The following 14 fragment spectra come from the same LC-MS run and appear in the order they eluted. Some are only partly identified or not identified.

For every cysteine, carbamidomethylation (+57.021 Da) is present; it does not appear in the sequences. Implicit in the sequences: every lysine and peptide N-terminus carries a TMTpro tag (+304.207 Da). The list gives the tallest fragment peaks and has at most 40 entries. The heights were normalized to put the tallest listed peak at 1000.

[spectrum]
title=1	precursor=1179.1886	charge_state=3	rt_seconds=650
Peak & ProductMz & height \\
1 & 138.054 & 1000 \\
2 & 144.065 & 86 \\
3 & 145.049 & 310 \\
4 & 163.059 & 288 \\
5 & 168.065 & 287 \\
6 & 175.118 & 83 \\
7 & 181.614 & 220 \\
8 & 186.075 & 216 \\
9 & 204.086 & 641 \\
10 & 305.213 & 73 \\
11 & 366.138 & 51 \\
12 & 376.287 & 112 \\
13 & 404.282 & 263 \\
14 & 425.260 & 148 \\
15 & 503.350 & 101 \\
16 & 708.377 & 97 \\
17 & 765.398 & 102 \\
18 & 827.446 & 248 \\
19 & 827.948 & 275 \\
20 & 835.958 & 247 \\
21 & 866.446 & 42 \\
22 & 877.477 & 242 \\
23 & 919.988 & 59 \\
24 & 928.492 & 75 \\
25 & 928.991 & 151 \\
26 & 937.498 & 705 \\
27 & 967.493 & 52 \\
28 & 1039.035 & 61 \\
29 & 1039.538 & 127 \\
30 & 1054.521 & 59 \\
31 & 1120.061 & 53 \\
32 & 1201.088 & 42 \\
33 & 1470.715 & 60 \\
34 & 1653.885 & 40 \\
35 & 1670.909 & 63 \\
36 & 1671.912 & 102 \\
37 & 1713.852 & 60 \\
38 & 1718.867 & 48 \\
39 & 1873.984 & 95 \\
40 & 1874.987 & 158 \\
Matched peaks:
138.054 → oxonium HexNAc fragment
144.065 → oxonium HexNAc fragment
168.065 → oxonium HexNAc-2H2O
175.118 → y1
186.075 → oxonium HexNAc-H2O
204.086 → oxonium HexNAc
305.213 → intact tag
366.138 → oxonium HexHexNAc
376.287 → a1
404.282 → b1
425.260 → y3
503.350 → b2
708.377 → y6
765.398 → y7
835.958 → Y0²⁺
866.446 → y8
937.498 → Y1²⁺
967.493 → y9
1039.035 → Y2²⁺
1039.538 → Y2²⁺+i
1054.521 → y10
1120.061 → Y3²⁺
1201.088 → Y4²⁺
1670.909 → Y0
1671.912 → Y0+i
1873.984 → Y1
1874.987 → Y1+i
Candidates:
- VVN(+1864.63)STTGPGEHLR, fairly high

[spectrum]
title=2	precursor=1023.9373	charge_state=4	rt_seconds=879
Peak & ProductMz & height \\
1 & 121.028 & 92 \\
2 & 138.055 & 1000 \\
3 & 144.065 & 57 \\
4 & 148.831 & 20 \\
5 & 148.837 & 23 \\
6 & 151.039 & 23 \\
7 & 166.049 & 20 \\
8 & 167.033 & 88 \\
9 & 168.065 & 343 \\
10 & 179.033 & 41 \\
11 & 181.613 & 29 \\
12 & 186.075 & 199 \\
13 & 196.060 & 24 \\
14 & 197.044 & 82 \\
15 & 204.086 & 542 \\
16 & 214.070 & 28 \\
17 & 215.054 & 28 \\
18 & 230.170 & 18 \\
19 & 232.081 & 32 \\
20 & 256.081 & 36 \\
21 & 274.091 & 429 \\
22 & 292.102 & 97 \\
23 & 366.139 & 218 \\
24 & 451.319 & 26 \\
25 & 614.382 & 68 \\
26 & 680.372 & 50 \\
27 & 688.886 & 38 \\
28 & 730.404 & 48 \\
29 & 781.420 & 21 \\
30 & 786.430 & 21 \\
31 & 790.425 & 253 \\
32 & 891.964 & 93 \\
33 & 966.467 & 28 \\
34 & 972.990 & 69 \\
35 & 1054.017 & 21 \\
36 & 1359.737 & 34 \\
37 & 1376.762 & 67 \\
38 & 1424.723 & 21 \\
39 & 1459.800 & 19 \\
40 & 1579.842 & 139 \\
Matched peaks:
138.055 → oxonium HexNAc fragment
144.065 → oxonium HexNAc fragment
168.065 → oxonium HexNAc-2H2O
186.075 → oxonium HexNAc-H2O
204.086 → oxonium HexNAc
274.091 → oxonium NeuAc-H2O
292.102 → oxonium NeuAc
366.139 → oxonium HexHexNAc
451.319 → y1
614.382 → y2
688.886 → Y0²⁺
786.430 → y4
790.425 → Y1²⁺
891.964 → Y2²⁺
972.990 → Y3²⁺
1054.017 → Y4²⁺
1376.762 → Y0
1579.842 → Y1
Candidates:
- NATGDYK with an N-glycan of about 2716 Da, composition not settled, fairly high

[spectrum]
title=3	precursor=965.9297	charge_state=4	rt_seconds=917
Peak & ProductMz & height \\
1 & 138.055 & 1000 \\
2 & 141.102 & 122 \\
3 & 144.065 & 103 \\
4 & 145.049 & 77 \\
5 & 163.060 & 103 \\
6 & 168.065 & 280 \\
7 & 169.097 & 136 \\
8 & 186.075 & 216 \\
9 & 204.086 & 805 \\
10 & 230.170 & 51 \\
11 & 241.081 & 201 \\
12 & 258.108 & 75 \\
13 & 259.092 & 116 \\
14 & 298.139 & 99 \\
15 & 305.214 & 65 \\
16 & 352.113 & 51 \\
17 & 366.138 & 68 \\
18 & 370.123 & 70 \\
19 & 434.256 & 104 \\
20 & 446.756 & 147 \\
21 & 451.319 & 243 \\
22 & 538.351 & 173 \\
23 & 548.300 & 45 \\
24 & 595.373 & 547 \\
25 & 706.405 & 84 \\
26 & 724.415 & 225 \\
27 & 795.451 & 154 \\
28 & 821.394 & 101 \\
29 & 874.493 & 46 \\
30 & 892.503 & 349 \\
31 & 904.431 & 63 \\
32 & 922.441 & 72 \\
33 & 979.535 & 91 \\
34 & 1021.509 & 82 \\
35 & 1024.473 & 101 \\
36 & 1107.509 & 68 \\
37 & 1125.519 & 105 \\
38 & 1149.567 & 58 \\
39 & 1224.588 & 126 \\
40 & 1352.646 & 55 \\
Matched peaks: -
Candidates: no peptide assigned

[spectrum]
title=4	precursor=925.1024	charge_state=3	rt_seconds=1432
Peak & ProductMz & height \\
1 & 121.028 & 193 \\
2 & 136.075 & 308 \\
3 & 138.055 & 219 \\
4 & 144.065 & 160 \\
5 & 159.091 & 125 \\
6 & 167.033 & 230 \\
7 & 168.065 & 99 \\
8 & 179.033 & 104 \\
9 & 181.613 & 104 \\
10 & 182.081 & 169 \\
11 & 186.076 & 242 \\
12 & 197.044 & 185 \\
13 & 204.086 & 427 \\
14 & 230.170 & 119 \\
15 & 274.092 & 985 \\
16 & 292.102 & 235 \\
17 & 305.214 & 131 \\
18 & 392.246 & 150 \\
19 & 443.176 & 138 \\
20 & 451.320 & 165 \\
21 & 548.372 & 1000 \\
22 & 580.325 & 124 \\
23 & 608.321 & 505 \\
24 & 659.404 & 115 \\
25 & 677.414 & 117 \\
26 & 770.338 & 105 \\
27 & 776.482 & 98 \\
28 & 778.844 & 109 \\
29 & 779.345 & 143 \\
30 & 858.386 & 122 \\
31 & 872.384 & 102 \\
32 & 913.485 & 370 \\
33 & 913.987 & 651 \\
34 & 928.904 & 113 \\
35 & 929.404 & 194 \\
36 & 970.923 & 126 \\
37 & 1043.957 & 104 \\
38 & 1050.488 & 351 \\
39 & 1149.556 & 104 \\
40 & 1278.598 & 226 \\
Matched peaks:
138.055 → oxonium HexNAc fragment
144.065 → oxonium HexNAc fragment
168.065 → oxonium HexNAc-2H2O
186.076 → oxonium HexNAc-H2O
204.086 → oxonium HexNAc
274.092 → oxonium NeuAc-H2O
292.102 → oxonium NeuAc
305.214 → intact tag
392.246 → b1
443.176 → int PTED
451.320 → y1
548.372 → y2
580.325 → a3
608.321 → b3
659.404 → y3-H2O
677.414 → y3
776.482 → y4
913.485 → Y0²⁺
913.987 → Y0²⁺+i
1050.488 → b7
1149.556 → b8
1278.598 → b9
Candidates:
- SSEPTEDVEPK with O-linked sugar of composition HexNAc1Hex1NeuAc2 (+947.323 Da) (unlocalised), fairly high

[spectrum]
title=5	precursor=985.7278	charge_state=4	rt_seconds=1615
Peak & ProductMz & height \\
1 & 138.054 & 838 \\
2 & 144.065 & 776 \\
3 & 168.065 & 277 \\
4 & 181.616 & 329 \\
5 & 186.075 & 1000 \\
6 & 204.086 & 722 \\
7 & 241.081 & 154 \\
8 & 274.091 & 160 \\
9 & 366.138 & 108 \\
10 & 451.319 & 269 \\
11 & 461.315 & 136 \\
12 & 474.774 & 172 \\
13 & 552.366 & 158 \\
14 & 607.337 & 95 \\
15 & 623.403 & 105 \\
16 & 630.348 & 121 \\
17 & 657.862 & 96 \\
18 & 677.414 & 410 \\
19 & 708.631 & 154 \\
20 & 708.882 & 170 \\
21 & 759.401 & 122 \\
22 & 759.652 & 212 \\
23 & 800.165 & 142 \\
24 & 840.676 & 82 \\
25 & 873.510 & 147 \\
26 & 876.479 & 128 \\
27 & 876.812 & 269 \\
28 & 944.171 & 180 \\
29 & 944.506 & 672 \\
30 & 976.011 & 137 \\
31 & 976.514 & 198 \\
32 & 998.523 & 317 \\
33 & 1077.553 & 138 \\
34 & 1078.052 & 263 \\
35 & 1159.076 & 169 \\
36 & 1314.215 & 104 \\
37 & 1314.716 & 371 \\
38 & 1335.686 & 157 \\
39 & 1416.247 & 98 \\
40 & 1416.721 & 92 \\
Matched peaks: -
Candidates: no reliable match

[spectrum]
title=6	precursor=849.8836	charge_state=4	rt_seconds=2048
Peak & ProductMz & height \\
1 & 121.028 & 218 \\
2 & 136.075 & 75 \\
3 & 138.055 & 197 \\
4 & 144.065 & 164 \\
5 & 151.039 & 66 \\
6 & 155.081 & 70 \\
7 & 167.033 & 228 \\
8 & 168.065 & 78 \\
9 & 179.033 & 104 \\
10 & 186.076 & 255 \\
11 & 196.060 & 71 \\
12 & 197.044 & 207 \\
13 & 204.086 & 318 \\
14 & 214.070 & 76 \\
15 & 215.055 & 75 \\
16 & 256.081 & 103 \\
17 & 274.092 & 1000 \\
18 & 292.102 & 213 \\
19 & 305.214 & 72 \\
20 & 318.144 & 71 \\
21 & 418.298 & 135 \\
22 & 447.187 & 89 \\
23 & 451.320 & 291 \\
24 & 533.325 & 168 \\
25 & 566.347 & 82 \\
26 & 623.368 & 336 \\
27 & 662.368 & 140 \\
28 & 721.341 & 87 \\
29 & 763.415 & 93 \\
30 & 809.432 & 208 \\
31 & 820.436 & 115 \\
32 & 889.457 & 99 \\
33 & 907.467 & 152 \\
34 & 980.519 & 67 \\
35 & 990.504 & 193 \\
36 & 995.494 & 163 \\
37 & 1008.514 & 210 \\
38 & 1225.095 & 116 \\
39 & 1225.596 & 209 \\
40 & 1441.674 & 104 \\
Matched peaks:
136.075 → imm Y
138.055 → oxonium HexNAc fragment
144.065 → oxonium HexNAc fragment
155.081 → int PG
168.065 → oxonium HexNAc-2H2O
186.076 → oxonium HexNAc-H2O
204.086 → oxonium HexNAc
274.092 → oxonium NeuAc-H2O
292.102 → oxonium NeuAc
305.214 → intact tag
318.144 → int PGY
418.298 → b1
447.187 → int PGYE
451.320 → y1
533.325 → b2
566.347 → y2
623.368 → y3
662.368 → b3
721.341 → y11²⁺
763.415 → b4
809.432 → y5
820.436 → b5
889.457 → b6-H2O
907.467 → b6
980.519 → a7
990.504 → b7-H2O
995.494 → y7
1008.514 → b7
1225.095 → Y0²⁺
1225.596 → Y0²⁺+i
1441.674 → y11
Candidates:
- IDETGSTPGYEGEGEGDK with O-linked sugar of composition HexNAc1Hex1NeuAc2 (+947.323 Da) (unlocalised), fairly high

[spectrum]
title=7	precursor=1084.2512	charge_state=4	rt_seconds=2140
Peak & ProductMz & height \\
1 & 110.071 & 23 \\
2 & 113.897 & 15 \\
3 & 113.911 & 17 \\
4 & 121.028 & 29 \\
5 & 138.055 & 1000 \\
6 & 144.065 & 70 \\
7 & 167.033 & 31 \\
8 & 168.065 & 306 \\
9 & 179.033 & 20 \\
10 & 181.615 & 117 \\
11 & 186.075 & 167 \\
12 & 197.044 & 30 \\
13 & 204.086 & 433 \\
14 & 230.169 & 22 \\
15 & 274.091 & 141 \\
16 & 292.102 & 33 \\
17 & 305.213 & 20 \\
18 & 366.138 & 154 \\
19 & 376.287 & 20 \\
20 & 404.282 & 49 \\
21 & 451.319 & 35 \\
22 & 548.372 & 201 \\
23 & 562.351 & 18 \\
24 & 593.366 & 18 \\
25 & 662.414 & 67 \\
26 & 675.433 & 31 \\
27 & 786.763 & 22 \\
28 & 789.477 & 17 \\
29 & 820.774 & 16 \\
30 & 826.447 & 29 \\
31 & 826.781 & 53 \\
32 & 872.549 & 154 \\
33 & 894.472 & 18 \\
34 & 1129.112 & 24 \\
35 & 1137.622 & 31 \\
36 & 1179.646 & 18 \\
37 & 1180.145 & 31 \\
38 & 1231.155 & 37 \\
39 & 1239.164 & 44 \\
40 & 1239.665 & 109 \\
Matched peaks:
110.071 → imm H
138.055 → oxonium HexNAc fragment
144.065 → oxonium HexNAc fragment
168.065 → oxonium HexNAc-2H2O
186.075 → oxonium HexNAc-H2O
204.086 → oxonium HexNAc
274.091 → oxonium NeuAc-H2O
292.102 → oxonium NeuAc
305.213 → intact tag
366.138 → oxonium HexHexNAc
376.287 → a1
404.282 → b1
451.319 → y1
548.372 → y2
562.351 → b3
662.414 → y3
675.433 → b4
789.477 → b5
826.447 → Y1³⁺
826.781 → Y1³⁺+i
872.549 → y5
1137.622 → Y0²⁺
1239.164 → Y1²⁺
1239.665 → Y1²⁺+i
Candidates:
- VTGLNCTTNHPINPK plus an N-glycan near 2060 Da; its composition is open, fairly high

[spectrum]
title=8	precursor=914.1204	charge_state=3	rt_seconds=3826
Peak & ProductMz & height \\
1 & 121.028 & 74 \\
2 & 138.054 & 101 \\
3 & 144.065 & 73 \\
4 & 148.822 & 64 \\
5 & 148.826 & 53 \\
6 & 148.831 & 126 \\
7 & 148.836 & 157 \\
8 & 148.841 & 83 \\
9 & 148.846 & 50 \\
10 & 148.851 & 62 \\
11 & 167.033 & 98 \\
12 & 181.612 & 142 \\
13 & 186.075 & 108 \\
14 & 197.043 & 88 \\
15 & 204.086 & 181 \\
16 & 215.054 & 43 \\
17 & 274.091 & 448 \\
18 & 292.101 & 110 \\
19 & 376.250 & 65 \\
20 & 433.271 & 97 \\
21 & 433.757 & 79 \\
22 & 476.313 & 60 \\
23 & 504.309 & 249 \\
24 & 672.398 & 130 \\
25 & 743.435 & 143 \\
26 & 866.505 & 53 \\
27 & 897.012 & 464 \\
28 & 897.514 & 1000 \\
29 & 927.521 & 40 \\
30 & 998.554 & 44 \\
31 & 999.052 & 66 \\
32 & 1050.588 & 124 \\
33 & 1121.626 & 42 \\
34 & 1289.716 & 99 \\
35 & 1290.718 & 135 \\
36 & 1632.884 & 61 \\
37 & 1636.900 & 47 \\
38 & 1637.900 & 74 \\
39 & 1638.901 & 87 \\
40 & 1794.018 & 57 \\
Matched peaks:
138.054 → oxonium HexNAc fragment
144.065 → oxonium HexNAc fragment
186.075 → oxonium HexNAc-H2O
204.086 → oxonium HexNAc
274.091 → oxonium NeuAc-H2O
292.101 → oxonium NeuAc
376.250 → b1
433.271 → b2
433.757 → y8²⁺
476.313 → a3
504.309 → b3
672.398 → b5
743.435 → b6
866.505 → y8
897.012 → Y0²⁺
927.521 → b8
998.554 → Y1²⁺
999.052 → Y1²⁺+i
1050.588 → y10
1121.626 → b10
1289.716 → y13
1290.718 → y13+i
Candidates:
- AGAPAAPS(+947.32)PPALELAR, fairly high

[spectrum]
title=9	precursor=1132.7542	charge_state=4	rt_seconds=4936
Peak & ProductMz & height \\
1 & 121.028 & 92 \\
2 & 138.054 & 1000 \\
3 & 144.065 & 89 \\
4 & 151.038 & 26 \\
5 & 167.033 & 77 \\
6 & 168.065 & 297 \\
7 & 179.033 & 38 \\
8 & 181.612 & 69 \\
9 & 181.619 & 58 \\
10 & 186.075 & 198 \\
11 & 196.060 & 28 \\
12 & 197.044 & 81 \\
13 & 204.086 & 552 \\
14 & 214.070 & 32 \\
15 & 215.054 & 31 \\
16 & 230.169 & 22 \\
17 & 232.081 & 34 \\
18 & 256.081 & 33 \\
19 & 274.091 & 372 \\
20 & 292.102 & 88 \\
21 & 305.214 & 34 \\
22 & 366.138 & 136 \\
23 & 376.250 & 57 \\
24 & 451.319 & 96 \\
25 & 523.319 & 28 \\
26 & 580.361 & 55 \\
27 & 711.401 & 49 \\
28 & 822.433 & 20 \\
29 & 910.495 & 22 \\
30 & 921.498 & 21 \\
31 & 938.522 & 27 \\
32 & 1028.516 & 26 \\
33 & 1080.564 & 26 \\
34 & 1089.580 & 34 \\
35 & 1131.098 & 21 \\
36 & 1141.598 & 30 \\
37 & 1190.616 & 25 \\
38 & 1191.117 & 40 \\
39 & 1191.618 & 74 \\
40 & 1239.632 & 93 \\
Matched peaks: -
Candidates: none found

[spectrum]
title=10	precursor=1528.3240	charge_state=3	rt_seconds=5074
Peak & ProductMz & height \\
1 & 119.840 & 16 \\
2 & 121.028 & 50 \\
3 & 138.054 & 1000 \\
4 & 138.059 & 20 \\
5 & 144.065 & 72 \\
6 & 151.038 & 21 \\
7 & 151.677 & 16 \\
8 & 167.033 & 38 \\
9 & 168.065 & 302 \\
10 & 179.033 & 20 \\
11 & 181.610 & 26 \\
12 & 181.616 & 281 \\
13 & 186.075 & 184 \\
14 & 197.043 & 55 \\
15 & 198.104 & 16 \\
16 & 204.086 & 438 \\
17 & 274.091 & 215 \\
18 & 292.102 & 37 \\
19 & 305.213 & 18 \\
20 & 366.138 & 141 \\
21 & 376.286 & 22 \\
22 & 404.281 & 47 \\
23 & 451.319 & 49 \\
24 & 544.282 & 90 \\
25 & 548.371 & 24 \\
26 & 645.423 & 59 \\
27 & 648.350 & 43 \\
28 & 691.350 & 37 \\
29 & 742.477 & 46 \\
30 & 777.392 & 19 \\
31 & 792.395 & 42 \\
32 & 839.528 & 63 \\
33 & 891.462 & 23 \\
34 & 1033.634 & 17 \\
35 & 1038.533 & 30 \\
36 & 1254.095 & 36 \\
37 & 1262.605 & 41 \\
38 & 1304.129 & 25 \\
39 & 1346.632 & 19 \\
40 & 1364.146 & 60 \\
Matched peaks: -
Candidates: unassigned

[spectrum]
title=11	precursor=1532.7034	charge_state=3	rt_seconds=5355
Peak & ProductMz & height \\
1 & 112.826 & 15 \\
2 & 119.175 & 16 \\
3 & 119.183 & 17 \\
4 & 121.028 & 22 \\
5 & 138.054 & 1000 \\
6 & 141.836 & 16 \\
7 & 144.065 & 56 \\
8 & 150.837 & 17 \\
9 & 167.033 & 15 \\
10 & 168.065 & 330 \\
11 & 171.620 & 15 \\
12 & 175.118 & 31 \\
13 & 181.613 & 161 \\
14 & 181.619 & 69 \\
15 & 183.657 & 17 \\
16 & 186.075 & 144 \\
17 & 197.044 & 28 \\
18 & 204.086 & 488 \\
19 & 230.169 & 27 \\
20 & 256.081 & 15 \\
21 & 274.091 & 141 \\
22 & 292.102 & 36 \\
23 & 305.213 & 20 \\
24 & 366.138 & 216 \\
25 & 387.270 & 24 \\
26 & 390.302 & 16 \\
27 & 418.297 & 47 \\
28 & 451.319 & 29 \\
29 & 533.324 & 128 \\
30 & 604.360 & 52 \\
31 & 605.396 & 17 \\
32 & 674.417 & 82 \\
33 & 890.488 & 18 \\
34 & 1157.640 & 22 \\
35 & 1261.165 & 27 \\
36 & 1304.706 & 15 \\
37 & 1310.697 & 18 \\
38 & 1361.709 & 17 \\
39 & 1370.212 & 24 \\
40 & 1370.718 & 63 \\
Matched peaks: -
Candidates: none found

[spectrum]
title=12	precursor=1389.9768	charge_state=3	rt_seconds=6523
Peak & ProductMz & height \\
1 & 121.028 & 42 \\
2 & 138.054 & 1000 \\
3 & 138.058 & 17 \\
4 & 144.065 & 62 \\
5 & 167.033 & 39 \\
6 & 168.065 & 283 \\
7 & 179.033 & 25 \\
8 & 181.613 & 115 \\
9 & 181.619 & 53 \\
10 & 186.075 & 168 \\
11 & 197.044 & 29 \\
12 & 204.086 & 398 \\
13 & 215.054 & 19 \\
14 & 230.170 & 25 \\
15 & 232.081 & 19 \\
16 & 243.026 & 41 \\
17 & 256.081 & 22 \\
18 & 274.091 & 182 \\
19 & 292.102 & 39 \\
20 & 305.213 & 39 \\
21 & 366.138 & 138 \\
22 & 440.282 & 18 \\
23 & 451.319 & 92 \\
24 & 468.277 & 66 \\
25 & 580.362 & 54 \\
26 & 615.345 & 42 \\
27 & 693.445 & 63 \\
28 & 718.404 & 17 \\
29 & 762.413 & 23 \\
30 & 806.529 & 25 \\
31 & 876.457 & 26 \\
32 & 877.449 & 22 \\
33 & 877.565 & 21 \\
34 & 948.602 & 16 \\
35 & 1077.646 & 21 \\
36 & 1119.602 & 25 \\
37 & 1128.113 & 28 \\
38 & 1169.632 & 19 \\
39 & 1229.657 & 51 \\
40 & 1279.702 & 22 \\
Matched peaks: -
Candidates: unassigned

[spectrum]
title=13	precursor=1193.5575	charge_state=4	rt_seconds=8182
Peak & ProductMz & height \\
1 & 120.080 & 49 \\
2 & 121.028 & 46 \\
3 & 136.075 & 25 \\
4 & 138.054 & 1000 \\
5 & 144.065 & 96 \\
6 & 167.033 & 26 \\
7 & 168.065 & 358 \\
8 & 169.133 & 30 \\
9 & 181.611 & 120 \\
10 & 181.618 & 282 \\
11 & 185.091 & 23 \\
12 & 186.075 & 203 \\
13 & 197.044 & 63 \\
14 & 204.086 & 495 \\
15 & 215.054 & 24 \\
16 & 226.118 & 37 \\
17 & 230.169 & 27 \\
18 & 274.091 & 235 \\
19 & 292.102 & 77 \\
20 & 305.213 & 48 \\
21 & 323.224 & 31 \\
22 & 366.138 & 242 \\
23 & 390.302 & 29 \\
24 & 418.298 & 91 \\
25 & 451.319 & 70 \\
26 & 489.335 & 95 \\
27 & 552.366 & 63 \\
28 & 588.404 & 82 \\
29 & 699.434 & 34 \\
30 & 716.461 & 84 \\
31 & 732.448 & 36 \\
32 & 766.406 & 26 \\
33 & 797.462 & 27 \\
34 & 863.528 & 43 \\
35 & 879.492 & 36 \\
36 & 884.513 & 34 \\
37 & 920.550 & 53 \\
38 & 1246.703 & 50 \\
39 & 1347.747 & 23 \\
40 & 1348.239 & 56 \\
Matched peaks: -
Candidates: none found

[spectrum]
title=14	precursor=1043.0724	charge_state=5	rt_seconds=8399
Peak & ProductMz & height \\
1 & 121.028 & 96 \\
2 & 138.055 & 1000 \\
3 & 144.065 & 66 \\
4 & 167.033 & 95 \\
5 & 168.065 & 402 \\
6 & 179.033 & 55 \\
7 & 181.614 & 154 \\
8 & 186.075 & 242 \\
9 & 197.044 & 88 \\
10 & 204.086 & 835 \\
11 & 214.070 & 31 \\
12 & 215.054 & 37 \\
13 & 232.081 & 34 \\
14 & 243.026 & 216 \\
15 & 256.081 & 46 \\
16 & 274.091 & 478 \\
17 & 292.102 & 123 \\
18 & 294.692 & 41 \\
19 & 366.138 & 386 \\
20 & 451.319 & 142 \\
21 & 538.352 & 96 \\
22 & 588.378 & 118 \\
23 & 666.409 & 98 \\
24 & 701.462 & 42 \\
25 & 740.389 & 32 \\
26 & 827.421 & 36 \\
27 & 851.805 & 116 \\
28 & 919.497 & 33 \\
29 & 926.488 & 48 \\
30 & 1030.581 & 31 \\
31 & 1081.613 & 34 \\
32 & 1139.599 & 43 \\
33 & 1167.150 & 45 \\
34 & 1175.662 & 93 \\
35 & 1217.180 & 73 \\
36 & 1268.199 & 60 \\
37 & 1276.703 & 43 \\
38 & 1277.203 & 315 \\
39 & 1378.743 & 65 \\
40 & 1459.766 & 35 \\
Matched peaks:
138.055 → oxonium HexNAc fragment
144.065 → oxonium HexNAc fragment
168.065 → oxonium HexNAc-2H2O
186.075 → oxonium HexNAc-H2O
204.086 → oxonium HexNAc
274.091 → oxonium NeuAc-H2O
292.102 → oxonium NeuAc
294.692 → y2²⁺
366.138 → oxonium HexHexNAc
451.319 → y1
588.378 → y2
701.462 → y3
851.805 → Y1³⁺
919.497 → Y2³⁺
1030.581 → y6
1175.662 → Y0²⁺
1277.203 → Y1²⁺
1378.743 → Y2²⁺
1459.766 → Y3²⁺
Candidates:
- GLGFN(+2861.00)LTELAEAEIHK, fairly high

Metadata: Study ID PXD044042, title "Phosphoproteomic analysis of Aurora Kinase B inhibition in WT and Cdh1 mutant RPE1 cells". Sampled organism(s): Homo sapiens. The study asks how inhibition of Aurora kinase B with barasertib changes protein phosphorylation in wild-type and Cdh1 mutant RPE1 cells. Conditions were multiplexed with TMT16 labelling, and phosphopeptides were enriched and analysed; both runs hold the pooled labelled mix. Conditions of this sample: strain: RPE1; material: cells; tmt mix: wild type and Cdh1 mutant, barasertib and untreated. The protein sample was treated with trypsin for digestion. Precursors were fragmented using HCD; instrument: Orbitrap Eclipse.